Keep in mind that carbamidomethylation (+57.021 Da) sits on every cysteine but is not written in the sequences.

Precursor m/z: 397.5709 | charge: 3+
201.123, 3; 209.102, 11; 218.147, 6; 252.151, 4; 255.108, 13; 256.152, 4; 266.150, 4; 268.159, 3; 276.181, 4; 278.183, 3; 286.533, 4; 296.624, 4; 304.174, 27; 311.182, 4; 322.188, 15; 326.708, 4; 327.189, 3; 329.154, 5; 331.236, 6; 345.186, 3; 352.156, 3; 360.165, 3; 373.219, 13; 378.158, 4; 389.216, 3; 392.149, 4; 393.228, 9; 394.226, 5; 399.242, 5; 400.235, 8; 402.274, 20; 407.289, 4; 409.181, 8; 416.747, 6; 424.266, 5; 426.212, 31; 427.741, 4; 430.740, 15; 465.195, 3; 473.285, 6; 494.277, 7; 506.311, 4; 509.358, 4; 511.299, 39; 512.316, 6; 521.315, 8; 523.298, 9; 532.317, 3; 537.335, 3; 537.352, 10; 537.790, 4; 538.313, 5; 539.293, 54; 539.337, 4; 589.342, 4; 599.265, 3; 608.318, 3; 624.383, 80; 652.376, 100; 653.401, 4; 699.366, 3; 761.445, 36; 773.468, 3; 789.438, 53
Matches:
  DRPGLLHALAK - secure
Mods: none | Chemical formula: C53H91N17O14 | Calculated monoisotopic mass: 1189.6931 Da | Precursor error: -1.9 ppm | Cleavages seen: 6 of 10 | Species: Caulobacter vibrioides | Residues the ladder does not order: D1-G4, A10-K11
Assignments:
201.12	y2-NH3
209.10	HA internal
218.15	y2
255.11	b2-NH3
311.18	RPG internal
322.19	LHA internal
326.71	y6^2
331.24	y3
352.16	b3-NH3
393.23	HALA internal
402.27	y4
409.18	b4-NH3
424.27	RPGL internal
426.21	b4
430.74	b8^2
511.30	a5
539.29	b5
539.34	y5
624.38	a6
652.38	b6
761.45	a7
789.44	b7

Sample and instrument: organism=Caulobacter vibrioides NA1000. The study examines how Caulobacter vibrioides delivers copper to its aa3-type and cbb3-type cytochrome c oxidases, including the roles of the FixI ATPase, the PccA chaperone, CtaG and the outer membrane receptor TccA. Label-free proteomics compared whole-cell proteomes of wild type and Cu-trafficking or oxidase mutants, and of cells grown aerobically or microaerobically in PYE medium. Sample conditions: strain: NA1000; material: whole cells. The protein sample was treated with trypsin for digestion. Measured on timsTOF Pro.